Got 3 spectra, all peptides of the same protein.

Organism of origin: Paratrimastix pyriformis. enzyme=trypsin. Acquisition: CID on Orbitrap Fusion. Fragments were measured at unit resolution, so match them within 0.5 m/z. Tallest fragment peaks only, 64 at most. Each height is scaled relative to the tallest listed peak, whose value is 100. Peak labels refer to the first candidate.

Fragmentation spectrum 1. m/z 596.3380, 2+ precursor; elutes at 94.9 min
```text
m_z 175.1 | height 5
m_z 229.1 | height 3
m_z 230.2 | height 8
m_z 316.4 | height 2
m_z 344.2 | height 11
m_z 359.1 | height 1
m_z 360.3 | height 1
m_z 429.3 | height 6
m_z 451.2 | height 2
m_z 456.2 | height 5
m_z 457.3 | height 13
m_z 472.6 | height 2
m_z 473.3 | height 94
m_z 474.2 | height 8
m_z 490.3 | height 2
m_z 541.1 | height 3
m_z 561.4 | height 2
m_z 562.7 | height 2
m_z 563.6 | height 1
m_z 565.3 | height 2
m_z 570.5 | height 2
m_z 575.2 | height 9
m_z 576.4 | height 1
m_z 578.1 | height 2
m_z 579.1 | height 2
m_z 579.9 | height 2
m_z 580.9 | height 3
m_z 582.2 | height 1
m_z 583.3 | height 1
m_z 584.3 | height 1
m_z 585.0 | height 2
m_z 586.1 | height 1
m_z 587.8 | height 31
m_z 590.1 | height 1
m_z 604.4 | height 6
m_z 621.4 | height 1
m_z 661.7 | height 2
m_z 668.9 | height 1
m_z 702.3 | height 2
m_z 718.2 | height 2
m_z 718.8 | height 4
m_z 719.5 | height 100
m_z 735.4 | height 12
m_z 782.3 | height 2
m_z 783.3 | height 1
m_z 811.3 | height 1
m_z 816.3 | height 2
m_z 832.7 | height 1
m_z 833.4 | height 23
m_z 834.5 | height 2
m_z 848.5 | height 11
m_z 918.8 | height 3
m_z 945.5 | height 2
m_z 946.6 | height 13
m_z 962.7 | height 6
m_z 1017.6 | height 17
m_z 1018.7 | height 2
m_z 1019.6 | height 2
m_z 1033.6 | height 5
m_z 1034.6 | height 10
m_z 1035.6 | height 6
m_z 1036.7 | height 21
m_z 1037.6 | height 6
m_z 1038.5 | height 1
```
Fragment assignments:
- y1, 175.1
- y4, 473.3
- y6, 735.4
- y7, 848.5
- b1, 344.2
- b2, 457.3
- b3, 604.4
- b4, 719.5
- b5, 833.4
- b6, 946.6
- b7, 1017.6
- y2-17, 229.1
- y4-17, 456.2
- a1, 316.4
- a2, 429.3
- parent-18(2+), 587.8
- y4 iso1, 474.2
- b5 iso1, 834.5
- b7 iso1, 1018.7
Candidates, best first: {"(tmt)-NIFDNIAR": "near certain"}

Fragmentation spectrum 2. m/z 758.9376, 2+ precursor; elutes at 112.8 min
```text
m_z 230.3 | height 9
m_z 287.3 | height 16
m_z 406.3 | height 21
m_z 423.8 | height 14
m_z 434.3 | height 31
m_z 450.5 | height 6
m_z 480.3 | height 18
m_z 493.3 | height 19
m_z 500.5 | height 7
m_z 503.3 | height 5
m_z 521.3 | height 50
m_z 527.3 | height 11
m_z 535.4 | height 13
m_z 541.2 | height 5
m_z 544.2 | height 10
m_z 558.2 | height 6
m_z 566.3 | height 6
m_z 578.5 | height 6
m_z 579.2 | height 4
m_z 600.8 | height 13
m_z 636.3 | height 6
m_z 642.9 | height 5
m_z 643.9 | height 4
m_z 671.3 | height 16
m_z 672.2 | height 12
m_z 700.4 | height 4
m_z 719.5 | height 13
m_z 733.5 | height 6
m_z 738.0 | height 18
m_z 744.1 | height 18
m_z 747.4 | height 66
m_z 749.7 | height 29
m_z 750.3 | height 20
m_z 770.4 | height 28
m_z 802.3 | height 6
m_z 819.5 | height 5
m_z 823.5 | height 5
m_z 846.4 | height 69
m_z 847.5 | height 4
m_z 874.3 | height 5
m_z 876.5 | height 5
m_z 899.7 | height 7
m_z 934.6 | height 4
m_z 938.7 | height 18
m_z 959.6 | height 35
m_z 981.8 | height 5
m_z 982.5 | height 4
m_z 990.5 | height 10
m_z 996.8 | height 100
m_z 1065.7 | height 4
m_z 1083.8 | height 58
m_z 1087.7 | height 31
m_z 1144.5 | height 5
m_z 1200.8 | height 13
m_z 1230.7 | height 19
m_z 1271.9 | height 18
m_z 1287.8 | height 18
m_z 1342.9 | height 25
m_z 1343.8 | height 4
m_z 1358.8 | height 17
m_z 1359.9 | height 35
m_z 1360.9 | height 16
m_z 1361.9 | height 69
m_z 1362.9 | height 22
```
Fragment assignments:
- y5, 558.2
- y6, 671.3
- y7, 770.4
- y8, 899.7
- y8(2+), 450.5
- y9, 996.8
- y10, 1083.8
- y11, 1230.7
- b1, 287.3
- b2, 434.3
- b3, 521.3
- b5, 747.4
- b6, 846.4
- b7, 959.6
- b8, 1087.7
- b9, 1200.8
- b10, 1271.9
- b11, 1342.9
- y5-17, 541.2
- y10-18, 1065.7
- b3-18, 503.3
- a2, 406.3
- a3, 493.3
- a5, 719.5
- b6 iso1, 847.5
- b11 iso1, 1343.8
Candidates, best first: {"(tmt)-GFSPEVIQLAAR": "near certain"}

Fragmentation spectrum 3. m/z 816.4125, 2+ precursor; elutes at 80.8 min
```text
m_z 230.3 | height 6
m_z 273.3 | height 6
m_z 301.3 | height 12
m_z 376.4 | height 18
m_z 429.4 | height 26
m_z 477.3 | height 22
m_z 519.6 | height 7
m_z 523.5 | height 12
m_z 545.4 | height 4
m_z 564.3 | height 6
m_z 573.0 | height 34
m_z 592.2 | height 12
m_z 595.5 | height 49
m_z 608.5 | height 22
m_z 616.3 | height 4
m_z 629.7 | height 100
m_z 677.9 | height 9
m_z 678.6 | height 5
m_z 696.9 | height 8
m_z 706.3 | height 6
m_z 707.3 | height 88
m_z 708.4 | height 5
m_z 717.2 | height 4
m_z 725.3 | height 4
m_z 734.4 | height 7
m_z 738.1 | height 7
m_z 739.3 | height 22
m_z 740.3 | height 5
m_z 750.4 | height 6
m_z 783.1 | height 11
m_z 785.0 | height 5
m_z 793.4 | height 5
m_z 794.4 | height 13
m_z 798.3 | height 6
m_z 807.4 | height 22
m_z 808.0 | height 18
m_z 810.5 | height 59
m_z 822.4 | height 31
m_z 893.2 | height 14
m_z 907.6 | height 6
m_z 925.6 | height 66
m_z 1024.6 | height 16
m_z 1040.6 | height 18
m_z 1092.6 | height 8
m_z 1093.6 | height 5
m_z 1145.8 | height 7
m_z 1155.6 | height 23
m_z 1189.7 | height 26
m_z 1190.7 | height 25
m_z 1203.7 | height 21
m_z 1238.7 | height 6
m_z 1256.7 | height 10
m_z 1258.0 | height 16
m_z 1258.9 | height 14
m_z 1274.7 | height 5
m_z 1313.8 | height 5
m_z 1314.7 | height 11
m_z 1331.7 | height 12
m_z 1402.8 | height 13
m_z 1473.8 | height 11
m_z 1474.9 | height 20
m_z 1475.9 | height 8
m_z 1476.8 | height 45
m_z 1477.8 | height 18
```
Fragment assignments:
- y1, 376.4
- y2, 477.3
- y3, 608.5
- y4, 739.3
- y5, 810.5
- y6, 925.6
- y7, 1040.6
- y8, 1203.7
- y9, 1331.7
- b1, 301.3
- b2, 429.4
- b3, 592.2
- b4, 707.3
- b5, 822.4
- b7, 1024.6
- b8, 1155.6
- b9, 1256.7
- y5-17, 793.4
- y6-18, 907.6
- y9-18, 1313.8
- y9-17, 1314.7
- b9-18, 1238.7
- a1, 273.3
- a3, 564.3
- parent-18(2+), 807.4
- b4 iso1, 708.4
- y4 iso1, 740.3
Candidates, best first: {"(tmt)-AQYDDAMMTK(tmt)": "near certain"}

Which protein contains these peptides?
Dynein heavy chain 8 (PAPYR_5947, A0ABQ8ULL9).